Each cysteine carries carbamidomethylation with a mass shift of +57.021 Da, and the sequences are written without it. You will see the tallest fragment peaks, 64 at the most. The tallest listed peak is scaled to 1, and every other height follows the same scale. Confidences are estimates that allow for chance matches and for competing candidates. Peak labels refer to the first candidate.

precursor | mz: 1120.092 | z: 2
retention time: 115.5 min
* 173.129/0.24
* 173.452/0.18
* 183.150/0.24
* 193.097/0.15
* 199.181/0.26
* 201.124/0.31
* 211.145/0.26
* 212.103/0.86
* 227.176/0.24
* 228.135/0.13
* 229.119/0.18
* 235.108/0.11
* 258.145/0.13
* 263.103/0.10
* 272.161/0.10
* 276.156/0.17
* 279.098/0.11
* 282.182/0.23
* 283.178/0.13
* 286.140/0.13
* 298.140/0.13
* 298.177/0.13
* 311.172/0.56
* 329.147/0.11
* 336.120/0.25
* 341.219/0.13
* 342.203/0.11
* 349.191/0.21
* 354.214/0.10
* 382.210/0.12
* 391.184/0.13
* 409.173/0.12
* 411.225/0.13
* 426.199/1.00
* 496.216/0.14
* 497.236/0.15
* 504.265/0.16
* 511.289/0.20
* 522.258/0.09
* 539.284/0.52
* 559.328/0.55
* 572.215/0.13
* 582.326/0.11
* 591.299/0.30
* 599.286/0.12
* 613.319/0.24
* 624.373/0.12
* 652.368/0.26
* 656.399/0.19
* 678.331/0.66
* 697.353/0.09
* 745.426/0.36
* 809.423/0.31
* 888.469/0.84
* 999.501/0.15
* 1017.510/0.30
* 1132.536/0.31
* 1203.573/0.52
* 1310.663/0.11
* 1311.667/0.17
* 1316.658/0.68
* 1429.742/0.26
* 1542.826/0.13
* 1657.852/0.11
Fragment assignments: 173.129 a2, 201.124 b2, 258.145 y2-H2O, 272.161 b3, 276.156 y2, 282.182 internal LAP, 298.177 internal PIS, 311.172 internal PNV, 329.147 internal NVD, 342.203 internal DLI, 382.210 internal APNV, 391.184 y3, 426.199 internal PNVD, 504.265 y4, 539.284 internal PNVDL, 582.326 b6, 591.299 y5, 613.319 internal PISSLD, 652.368 internal PNVDLI, 678.331 y6, 697.353 b7, 888.469 y8, 999.501 y9-H2O, 1017.510 y9, 1132.536 y10, 1203.573 y11, 1316.658 y12, 1429.742 y13, 1542.826 y14, 1657.852 y15
Proposed sequence: SLAPNVDLILADEPISSLDEK
Confidence: very strong
PTMs: none
Elemental formula: C98H163N23O36
Explained intensity: 57%
Bonds covered: 15 of 20
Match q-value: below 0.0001
Source protein: Phosphonates import ATP-binding protein PhnC (phnC, Q8REG7)
Protein positions: 161-181
Taxon: Fusobacterium nucleatum
Observed mass: 2238.169 Da
Order taken from the database: S1-L2, P4-V6, P14-I15, E20-K21

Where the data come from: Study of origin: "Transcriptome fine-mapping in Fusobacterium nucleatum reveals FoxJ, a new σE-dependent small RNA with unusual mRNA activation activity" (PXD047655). The origin of the sample is Fusobacterium nucleatum subsp. nucleatum ATCC 23726. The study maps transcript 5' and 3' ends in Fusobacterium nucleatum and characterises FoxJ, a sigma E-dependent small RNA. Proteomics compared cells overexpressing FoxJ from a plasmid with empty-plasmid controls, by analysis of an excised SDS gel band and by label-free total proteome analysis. Conditions of this sample: strain: ATCC 23726; material: cells; genome: NZ_CP028109.1. Enzymatic digestion was performed using trypsin. The measurements used Orbitrap Fusion as the mass spectrometer and HCD for fragmentation.